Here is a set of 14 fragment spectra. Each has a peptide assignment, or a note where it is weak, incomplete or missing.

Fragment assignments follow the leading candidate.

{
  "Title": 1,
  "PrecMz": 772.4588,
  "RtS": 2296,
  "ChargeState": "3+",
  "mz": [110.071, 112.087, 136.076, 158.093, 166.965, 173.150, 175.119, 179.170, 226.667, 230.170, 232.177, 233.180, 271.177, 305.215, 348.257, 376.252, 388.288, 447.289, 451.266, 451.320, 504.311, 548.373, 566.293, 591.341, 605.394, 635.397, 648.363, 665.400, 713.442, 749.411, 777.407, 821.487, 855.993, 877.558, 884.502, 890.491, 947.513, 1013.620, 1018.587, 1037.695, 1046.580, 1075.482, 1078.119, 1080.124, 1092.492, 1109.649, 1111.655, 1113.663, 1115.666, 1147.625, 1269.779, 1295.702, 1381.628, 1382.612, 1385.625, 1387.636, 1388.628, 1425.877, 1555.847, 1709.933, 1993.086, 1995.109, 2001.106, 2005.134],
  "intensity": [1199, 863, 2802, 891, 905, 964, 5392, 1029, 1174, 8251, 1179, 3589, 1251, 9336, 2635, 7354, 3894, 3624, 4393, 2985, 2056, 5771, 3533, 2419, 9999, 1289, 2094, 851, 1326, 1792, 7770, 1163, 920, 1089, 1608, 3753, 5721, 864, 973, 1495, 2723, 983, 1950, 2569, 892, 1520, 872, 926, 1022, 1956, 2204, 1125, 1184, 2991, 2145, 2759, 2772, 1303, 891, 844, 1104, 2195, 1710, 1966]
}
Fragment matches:
y1 +K[+304.2071] 451.320
y2 +P 548.373
y3 +G 605.394
y4 +K[+304.2071] 1037.695
y6 +TM 1269.779
y6^2 635.397
y8 +GV 1425.877
y8^2 713.442
b1 +[+304.2071]-A 376.252
b2 +A 447.289
b3 +G 504.311
b4 +S 591.341
b5 +G 648.363
b6 +E 777.407
b7 +L 890.491
b8 +G 947.513
b9 +V 1046.580
b10 +T 1147.625
b12^2 +MK[+304.2071] 855.993
b13^2 +G 884.502
a1 348.257
a6 749.411
a9 1018.587
internal TMK[+304.2071] 665.400
intact tag 305.215
Leading candidate: [+304.2071]-AAGSGELGVTMK[+304.2071]GPK[+304.2071]
Certainty: 99%
Close rivals: n/a

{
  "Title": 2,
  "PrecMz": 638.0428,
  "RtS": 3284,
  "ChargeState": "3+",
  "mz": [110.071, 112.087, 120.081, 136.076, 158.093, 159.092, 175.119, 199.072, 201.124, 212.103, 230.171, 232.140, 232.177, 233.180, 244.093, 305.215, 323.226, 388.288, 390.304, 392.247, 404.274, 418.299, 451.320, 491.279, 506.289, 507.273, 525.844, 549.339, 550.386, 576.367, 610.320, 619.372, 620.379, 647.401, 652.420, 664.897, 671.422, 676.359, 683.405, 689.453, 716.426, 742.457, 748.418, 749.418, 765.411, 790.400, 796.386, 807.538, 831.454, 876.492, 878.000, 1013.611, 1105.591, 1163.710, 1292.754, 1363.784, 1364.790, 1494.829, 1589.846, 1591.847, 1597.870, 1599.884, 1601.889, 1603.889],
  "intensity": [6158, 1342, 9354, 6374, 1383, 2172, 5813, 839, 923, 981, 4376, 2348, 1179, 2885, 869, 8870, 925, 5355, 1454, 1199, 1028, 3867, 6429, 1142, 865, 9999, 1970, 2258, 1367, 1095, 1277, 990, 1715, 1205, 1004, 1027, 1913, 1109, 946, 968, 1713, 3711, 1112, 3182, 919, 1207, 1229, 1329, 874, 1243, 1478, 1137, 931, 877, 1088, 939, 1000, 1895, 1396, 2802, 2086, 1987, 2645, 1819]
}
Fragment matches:
y1 +R 175.119
y4 +LK[+304.2071]S 807.538
y4^2 404.274
y7 +IQD 1163.710
y8 +E 1292.754
y9 +A 1363.784
y10 +M 1494.829
b1 +[+304.2071]-L 418.299
b2 +M 549.339
b3 +A 620.379
b4 +E 749.418
b7 +IQD 1105.591
y1-NH3 158.093
a1 390.304
imm. R-NH3 112.087
intact tag 305.215
y9 M+1 1364.790
Leading candidate: [+304.2071]-LMAEIQDLK[+304.2071]SR
Certainty: 99%
Close rivals: n/a

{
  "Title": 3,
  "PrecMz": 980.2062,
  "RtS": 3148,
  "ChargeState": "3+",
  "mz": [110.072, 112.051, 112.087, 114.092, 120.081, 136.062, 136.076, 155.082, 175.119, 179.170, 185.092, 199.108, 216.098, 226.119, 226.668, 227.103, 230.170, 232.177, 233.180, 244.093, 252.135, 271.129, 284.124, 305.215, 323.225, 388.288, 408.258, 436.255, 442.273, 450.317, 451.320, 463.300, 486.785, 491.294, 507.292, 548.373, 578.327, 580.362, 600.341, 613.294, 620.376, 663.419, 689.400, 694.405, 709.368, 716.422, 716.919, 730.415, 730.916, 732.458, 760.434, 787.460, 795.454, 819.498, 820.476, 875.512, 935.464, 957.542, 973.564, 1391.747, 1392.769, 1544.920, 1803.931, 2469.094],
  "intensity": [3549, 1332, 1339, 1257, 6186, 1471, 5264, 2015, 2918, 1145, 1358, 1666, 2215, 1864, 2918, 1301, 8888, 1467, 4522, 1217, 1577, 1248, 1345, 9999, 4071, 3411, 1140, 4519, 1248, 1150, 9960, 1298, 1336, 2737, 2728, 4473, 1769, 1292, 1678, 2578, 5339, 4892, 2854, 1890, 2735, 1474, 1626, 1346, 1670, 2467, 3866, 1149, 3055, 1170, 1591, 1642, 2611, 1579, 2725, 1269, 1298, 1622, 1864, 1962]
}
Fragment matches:
y1 +K[+304.2071] 451.320
y2 +E 580.362
y3 +N 694.405
y4 +T 795.454
b2 +[+42.0106]-VE 271.129
b5 +ADR 613.294
b8^2 +PGK[+304.2071] 600.341
b10^2 +LF 730.415
b15^2 957.542
a1 114.092
imm. R-NH3 112.087
imm. F 120.081
intact tag 305.215
b10^2 M+1 730.916
Leading candidate: [+42.0106]-VEADRPGK[+304.2071]LFIGGLNTETNEK[+304.2071]
Certainty: 90%
Close rivals: n/a

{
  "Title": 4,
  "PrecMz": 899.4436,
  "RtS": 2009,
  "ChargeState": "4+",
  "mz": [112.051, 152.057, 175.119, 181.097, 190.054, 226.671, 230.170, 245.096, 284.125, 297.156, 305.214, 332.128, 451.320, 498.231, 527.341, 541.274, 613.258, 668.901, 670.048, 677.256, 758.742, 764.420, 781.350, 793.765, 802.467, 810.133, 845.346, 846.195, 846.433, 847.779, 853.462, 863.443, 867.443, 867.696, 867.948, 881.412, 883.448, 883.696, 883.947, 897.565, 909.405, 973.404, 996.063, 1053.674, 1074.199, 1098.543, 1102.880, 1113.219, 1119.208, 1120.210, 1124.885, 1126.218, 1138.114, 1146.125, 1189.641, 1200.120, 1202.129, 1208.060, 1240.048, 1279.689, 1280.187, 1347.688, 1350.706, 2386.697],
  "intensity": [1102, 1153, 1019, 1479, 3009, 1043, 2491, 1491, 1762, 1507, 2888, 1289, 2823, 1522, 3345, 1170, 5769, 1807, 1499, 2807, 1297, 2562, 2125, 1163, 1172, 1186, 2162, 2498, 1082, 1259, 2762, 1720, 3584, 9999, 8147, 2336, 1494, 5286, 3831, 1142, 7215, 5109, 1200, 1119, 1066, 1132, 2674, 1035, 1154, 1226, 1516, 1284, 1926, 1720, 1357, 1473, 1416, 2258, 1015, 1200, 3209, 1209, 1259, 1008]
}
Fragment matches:
y1 +K[+304.2071] 451.320
y5 897.565
y6 +R 1053.674
y6^2 527.341
y9^2 +PAD 668.901
y16^3 670.048
y19^2 +PGE 1146.125
y19^3 764.420
y20^2 +S 1189.641
b1 +[+42.0106]-M[+15.9949] 190.054
b5 677.256
b7 +PA 845.346
b8 +Q 973.404
y12-NH3^2 802.467
y16-NH3^2 996.063
b4-CH4SO 498.231
b5-CH4SO 613.258
b7-CH4SO 781.350
b8-CH4SO 909.405
prec-CH4SO^4 883.448
internal DPA 284.125
internal PAQ 297.156
internal PM[+15.9949]S 332.128
intact tag 305.214
prec-CH4SO^4 M+1 883.696
prec-CH4SO^4 M+2 883.947
Leading candidate: [+42.0106]-M[+15.9949]ESRDPAQPM[+15.9949]SPGEATQSGARPADRYGLLK[+304.2071]
Certainty: 90%
Close rivals: n/a

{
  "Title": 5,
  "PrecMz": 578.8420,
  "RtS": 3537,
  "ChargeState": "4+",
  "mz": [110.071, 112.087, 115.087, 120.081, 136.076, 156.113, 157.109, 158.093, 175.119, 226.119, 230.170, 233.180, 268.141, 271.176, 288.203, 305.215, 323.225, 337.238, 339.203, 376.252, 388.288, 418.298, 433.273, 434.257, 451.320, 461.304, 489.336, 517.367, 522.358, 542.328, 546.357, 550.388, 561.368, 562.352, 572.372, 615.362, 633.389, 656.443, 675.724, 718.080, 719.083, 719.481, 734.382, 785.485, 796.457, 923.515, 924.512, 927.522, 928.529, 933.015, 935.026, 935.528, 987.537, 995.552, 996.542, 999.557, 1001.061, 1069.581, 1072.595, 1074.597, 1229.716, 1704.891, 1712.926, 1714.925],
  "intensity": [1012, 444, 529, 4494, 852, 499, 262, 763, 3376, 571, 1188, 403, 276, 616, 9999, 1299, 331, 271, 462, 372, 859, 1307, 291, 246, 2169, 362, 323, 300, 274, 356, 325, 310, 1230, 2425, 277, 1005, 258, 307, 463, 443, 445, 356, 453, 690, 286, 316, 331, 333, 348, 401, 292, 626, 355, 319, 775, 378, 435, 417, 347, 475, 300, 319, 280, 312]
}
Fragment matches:
y1 +R 175.119
y2 +L 288.203
y6^2 542.328
b1 +[+304.2071]-L 418.298
b2 +V 517.367
b3^2 +R 337.238
b8 1229.716
b8^2 615.362
b12^3 675.724
y1-H2O 157.109
y1-NH3 158.093
y2-NH3 271.176
b3-NH3 656.443
b4-NH3 785.485
internal DFK[+304.2071]T 796.457
imm. R-NH3 112.087
imm. F 120.081
intact tag 305.215
Leading candidate: [+304.2071]-LVREIAQDFK[+304.2071]TDLR
Certainty: 90%
Close rivals: n/a

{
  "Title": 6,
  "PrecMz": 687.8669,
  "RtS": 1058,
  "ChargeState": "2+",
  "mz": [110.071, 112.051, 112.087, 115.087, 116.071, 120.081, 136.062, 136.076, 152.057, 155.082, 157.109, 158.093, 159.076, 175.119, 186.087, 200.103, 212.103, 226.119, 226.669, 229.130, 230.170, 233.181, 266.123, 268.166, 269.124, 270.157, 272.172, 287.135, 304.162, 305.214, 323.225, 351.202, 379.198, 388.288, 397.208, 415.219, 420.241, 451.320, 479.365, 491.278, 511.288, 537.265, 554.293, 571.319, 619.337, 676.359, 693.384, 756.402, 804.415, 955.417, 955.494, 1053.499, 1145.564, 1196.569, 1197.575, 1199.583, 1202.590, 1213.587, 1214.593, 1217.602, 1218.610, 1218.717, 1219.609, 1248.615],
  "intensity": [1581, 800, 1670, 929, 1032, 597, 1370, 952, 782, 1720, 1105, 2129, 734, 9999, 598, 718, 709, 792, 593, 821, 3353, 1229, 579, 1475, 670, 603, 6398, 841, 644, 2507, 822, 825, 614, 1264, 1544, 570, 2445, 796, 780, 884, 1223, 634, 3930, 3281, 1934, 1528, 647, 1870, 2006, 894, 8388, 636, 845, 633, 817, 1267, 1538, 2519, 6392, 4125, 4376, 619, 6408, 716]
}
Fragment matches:
y1 +R 175.119
y2 +E 304.162
y5 +PGL 571.319
y7 +GQ 756.402
y9 +AQ 955.494
b1 +[+304.2071]-D 420.241
b2 +A 491.278
b3 +Q 619.337
b4 +G 676.359
b5 +Q 804.415
y1-H2O 157.109
y1-NH3 158.093
y2-NH3 287.135
y5-NH3 554.293
internal PGL 268.166
internal PGLE 397.208
imm. R-NH3 112.087
intact tag 305.214
Leading candidate: [+304.2071]-DAQGQPGLER
Certainty: 99%
Close rivals: n/a

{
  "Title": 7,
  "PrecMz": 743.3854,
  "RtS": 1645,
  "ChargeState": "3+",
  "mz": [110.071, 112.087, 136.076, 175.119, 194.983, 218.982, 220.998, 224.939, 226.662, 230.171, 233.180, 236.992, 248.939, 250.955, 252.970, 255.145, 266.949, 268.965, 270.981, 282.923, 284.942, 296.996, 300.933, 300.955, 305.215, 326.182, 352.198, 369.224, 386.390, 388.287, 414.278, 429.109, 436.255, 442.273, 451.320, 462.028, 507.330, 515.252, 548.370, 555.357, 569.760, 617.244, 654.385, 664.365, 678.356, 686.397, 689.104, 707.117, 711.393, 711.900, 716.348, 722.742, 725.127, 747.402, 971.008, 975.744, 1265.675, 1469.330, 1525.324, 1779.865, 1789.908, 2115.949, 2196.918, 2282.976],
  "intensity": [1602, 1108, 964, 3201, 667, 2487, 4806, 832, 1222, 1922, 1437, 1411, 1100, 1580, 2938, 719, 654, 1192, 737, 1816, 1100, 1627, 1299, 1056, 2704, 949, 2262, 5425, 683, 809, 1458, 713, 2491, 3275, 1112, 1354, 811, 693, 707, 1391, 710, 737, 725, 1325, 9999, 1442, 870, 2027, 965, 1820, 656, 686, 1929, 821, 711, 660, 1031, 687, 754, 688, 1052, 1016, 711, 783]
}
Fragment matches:
y1 +R 175.119
y3 +PP 369.224
b1 +[+304.2071]-M 436.255
b3 +VE 664.365
y2-NH3 255.145
y3-NH3 352.198
y6-CH4SO 678.356
b4-CH4SO 747.402
a2 507.330
imm. R-NH3 112.087
intact tag 305.215
Leading candidate: [+304.2071]-MVEM[+15.9949]QK[+304.2071]DPM[+15.9949]EPPR
Certainty: 90%
Close rivals: n/a

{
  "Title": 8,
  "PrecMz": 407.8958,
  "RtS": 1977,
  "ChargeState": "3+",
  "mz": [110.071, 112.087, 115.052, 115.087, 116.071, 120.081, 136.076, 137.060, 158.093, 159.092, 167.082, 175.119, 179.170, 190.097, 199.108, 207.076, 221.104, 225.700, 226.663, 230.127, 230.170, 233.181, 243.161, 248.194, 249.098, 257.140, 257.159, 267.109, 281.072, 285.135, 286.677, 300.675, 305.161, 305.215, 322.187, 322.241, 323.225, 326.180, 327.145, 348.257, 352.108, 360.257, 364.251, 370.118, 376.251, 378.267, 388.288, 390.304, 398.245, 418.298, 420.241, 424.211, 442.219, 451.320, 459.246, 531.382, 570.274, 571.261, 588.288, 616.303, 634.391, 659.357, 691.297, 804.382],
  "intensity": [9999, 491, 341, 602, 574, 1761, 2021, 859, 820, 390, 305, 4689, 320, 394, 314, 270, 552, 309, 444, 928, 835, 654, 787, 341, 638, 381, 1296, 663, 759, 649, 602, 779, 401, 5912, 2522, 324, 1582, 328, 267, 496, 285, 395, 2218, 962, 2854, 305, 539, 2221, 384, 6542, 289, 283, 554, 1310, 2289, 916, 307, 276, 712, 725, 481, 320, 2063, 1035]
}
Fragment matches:
y1 +R 175.119
y2 +F 322.187
y3 +H 459.246
y3^2 230.127
y4 +E 588.288
y5 +C 691.297
y6 +L 804.382
b1 +[+304.2071]-L 418.298
b2 +L 531.382
b3 +C 634.391
y1-NH3 158.093
y2-NH3 305.161
y3-NH3 442.219
y4-H2O 570.274
y4-NH3 571.261
a1 390.304
internal EH-H2O 249.098
internal HF-CO 257.140
internal EH 267.109
internal HF 285.135
internal CEH-H2O 352.108
internal CEH 370.118
imm. H 110.071
imm. R-NH3 112.087
imm. F 120.081
intact tag 305.215
Leading candidate: [+304.2071]-LLCEHFR
Certainty: 99%
Close rivals: n/a

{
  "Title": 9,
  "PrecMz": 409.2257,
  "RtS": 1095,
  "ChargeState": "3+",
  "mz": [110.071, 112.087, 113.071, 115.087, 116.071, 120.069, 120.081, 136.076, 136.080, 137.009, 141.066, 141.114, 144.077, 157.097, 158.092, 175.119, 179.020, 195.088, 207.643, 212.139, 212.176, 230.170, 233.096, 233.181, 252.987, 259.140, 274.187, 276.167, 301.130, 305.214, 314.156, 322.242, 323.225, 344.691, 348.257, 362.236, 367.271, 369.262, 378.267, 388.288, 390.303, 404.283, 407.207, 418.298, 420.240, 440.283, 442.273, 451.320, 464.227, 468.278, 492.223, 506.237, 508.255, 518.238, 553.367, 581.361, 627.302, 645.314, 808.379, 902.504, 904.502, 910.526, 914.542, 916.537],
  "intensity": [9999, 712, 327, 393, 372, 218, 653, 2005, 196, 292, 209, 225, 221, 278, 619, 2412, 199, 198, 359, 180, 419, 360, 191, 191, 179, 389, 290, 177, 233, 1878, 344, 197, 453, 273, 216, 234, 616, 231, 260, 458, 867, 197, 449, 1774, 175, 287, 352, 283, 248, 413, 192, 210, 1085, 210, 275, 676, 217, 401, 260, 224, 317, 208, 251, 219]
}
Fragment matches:
y1 +R 175.119
y2 +T 276.167
y3 +M 407.207
y4 +T 508.255
y5 +H 645.314
y6 +Y 808.379
b1 +[+304.2071]-L 418.298
b2 +Y 581.361
y1-NH3 158.092
y2-NH3 259.140
y5-H2O 627.302
y5-H2O^2 314.156
a1 390.303
a2 553.367
internal TM 233.096
internal YH 301.130
imm. H 110.071
imm. R-NH3 112.087
imm. Y 136.076
intact tag 305.214
Leading candidate: [+304.2071]-LYHTMTR
Certainty: 99%
Close rivals: n/a

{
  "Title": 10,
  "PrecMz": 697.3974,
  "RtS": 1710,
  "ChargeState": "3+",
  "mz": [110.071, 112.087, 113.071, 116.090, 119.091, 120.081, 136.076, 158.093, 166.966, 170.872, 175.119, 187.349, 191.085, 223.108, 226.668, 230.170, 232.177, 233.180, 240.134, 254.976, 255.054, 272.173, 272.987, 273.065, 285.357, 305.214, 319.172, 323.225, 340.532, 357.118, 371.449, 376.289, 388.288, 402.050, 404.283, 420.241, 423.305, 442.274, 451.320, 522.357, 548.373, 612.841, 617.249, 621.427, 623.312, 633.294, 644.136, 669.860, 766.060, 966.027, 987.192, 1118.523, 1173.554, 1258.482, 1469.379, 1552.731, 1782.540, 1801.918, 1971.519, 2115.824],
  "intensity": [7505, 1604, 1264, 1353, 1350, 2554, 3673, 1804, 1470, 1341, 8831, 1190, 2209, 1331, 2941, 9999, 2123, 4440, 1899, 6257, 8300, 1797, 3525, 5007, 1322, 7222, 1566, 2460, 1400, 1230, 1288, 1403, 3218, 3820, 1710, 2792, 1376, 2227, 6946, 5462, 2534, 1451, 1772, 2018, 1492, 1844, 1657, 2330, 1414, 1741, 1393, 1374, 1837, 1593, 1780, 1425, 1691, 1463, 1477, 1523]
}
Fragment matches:
y1 +K[+304.2071] 451.320
y2 +A 522.357
y3 +V 621.427
b1 +[+304.2071]-D 420.241
b5^2 612.841
b6^2 +N 669.860
intact tag 305.214
Leading candidate: [+304.2071]-DK[+304.2071]ENENMVAK[+304.2071]
Certainty: 90%
Close rivals: n/a

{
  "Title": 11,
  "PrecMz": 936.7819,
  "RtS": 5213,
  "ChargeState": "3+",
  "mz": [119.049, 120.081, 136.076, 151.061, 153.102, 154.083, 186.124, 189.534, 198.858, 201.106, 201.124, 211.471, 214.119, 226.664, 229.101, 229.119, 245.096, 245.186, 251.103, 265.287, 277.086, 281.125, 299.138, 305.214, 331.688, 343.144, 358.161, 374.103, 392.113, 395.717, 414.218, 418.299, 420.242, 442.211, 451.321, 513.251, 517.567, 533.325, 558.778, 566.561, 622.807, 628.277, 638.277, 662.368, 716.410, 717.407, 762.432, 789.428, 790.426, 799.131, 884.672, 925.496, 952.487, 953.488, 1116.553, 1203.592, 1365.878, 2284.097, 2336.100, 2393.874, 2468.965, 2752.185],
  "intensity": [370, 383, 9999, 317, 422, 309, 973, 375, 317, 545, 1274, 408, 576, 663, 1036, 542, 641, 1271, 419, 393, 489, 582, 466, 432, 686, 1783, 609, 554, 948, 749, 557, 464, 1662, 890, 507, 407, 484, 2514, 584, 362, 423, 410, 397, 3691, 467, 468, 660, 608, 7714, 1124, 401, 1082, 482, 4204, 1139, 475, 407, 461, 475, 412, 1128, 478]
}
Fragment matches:
y2 +LI 245.186
b1 +[+304.2071]-D 420.242
b2 +I 533.325
b3 +E 662.368
b4 +Q 790.426
b5 +Y 953.488
b6 +Y 1116.553
b7 +S 1203.592
a4 762.432
a5 925.496
internal NV-CO 186.124
internal PM-CO 201.106
internal ID-CO 201.124
internal NV 214.119
internal PM 229.101
internal ID 229.119
internal M[+15.9949]P 245.096
internal YS 251.103
internal EM[+15.9949] 277.086
internal PMN 343.144
internal IDE 358.161
internal DEM[+15.9949]-H2O 374.103
internal DEM[+15.9949] 392.113
internal PMNV 442.211
internal PMNVA 513.251
internal PMNVAD 628.277
imm. Y 136.076
intact tag 305.214
Leading candidate: [+304.2071]-DIEQYYSTQIDEM[+15.9949]PMNVADLI
Certainty: 60%
Close rivals: [+304.2071]-DIEQYYSTQIDEMPM[+15.9949]NVADLI (prob. 30%)
Too few site-determining ions to place the modification firmly.

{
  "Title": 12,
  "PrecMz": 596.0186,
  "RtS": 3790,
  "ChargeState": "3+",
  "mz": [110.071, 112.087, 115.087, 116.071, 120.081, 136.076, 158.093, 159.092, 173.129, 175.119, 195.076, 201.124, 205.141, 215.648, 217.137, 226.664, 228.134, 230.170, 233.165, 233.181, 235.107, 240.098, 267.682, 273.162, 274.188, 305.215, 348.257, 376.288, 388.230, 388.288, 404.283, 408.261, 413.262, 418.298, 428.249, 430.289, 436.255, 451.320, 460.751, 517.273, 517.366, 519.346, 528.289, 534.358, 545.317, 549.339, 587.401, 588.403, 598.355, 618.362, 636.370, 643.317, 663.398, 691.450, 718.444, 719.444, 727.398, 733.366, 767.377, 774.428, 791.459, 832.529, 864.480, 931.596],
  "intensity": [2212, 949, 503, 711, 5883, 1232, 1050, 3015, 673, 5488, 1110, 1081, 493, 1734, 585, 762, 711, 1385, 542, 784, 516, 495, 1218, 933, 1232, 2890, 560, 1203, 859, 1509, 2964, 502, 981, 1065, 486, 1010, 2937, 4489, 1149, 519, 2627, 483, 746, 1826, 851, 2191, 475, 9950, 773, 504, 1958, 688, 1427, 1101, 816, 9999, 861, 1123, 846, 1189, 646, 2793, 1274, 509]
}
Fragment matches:
y1 +K[+304.2071] 451.320
y2 +M[+15.9949] 598.355
y3 +E 727.398
b1 +[+304.2071]-V 404.283
b2 +L 517.366
b3 +A 588.403
b4 +M 719.444
b5 +L 832.529
b6 +V 931.596
y2-CH4SO 534.358
y3-CH4SO 663.398
y4-CH4SO 791.459
a1 376.288
a4 691.450
intact tag 305.215
Leading candidate: [+304.2071]-VLAMLVQEM[+15.9949]K[+304.2071]
Certainty: 99%
Close rivals: n/a

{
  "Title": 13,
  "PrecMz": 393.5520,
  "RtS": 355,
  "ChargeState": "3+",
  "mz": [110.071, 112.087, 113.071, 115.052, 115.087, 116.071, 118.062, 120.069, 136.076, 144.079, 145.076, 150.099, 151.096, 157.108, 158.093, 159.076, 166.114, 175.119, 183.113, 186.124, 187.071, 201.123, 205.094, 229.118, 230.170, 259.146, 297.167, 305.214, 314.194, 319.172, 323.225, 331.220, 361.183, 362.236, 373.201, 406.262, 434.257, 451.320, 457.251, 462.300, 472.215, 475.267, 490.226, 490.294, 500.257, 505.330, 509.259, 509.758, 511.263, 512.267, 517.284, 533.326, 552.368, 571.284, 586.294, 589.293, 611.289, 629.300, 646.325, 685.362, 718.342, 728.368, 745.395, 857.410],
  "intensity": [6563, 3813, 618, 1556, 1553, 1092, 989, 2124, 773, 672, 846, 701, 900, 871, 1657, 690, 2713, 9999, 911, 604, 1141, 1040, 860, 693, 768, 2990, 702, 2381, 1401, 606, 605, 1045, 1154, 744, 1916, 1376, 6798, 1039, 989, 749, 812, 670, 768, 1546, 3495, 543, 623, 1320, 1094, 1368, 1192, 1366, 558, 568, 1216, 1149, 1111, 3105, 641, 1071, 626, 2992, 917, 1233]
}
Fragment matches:
y1 +R 175.119
y2 +R 331.220
y2^2 166.114
y4 +GE 517.284
y4^2 259.146
y5 +E 646.325
y6 +V 745.395
y6^2 373.201
b1 +[+304.2071]-E 434.257
b2 +V 533.326
y1-H2O 157.108
y1-NH3 158.093
y2-NH3 314.194
y4-NH3 500.257
y5-NH3 629.300
y6-NH3 728.368
a1 406.262
a2 505.330
internal EG-CO 159.076
internal EG 187.071
internal VE-CO 201.123
internal VE 229.118
internal EGER 472.215
imm. R-NH3 112.087
intact tag 305.214
Leading candidate: [+304.2071]-EVEGERR
Certainty: 99%
Close rivals: n/a

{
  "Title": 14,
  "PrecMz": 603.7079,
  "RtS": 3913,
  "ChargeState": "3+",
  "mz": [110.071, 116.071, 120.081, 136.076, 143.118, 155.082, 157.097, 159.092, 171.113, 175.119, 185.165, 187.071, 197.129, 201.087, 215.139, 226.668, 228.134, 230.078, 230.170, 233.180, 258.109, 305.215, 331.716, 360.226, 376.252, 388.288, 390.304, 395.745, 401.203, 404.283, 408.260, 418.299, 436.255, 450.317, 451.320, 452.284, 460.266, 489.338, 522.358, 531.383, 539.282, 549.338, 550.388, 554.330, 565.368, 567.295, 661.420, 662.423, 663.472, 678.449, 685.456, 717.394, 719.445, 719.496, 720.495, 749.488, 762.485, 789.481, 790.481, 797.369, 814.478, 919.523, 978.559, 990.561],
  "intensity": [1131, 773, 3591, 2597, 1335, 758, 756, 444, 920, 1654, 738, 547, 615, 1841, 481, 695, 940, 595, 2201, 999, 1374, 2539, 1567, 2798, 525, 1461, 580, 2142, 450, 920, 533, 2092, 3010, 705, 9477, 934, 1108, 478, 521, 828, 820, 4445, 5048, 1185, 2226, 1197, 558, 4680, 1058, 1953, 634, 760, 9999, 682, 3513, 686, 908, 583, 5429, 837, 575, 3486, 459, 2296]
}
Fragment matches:
y1 +K[+304.2071] 451.320
y2 +V 550.388
y3 +L 663.472
y4 +G 720.495
b1 +[+304.2071]-M 436.255
b2 +L 549.338
b3 +L 662.423
b4 +G 719.445
b5 +A 790.481
b6 +E 919.523
b7 +A 990.561
a1 408.260
a5 762.485
internal LG-CO 143.118
internal VG 157.097
internal LG 171.113
internal AE 201.087
internal AVG 228.134
internal GAE 258.109
intact tag 305.215
Leading candidate: [+304.2071]-MLLGAEAVGLVK[+304.2071]
Certainty: 99%
Close rivals: n/a

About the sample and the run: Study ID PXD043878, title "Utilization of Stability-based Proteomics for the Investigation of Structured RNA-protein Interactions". The material is from Homo sapiens. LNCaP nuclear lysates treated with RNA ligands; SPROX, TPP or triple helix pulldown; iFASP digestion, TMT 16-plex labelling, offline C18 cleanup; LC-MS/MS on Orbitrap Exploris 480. Experimental condition: strain: LNCaP; material: nuclear lysate. The proteins had been digested by trypsin. Mass spectrometer: Orbitrap Exploris 480. Fragmentation method: HCD.